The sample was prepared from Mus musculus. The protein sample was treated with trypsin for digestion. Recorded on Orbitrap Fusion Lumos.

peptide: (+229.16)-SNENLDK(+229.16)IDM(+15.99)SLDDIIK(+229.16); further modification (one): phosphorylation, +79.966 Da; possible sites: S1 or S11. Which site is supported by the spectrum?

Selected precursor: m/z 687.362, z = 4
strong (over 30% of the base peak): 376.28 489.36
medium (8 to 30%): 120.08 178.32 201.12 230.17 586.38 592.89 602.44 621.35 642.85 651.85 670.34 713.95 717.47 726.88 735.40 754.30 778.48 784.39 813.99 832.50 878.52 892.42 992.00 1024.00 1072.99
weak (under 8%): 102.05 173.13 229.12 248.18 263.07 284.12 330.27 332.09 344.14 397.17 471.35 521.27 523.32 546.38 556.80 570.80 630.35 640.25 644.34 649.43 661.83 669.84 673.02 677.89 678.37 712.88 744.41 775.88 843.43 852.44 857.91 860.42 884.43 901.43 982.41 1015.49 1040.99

Site assignment: S1 ((+229.16)-S(+79.97)NENLDK(+229.16)IDM(+15.99)SLDDIIK(+229.16)). b7++ at 670.34, b8++ at 726.88 and b9++ at 784.39 can be explained by S1 but not by S11.

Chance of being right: 0.99
Explained peaks: {"489.36": "y2", "376.28": "y1", "670.34": "b7++", "230.17": "cleaved tag", "726.88": "b8++", "832.50": "y5", "784.39": "b9++", "754.30": "b4", "717.47": "y4", "602.44": "y3", "1024.00": "b14-H3PO4++", "892.42": "b11-H2O++", "586.38": "int LDK(+229.16)", "1072.99": "b14++", "621.35": "b7-H3PO4++", "735.40": "b9-H3PO4++", "201.12": "int SL", "640.25": "b3", "982.41": "b6", "857.91": "b10++", "677.89": "b8-H3PO4++", "263.07": "int DM(+15.99)", "173.13": "int SL-CO", "884.43": "b6-H3PO4", "661.83": "b7-NH3++", "344.14": "int LDD", "229.12": "int LD", "102.05": "imm E", "852.44": "b11-H3PO4++", "775.88": "b9-NH3++", "901.43": "b11++", "471.35": "y2-H2O", "397.17": "b1"}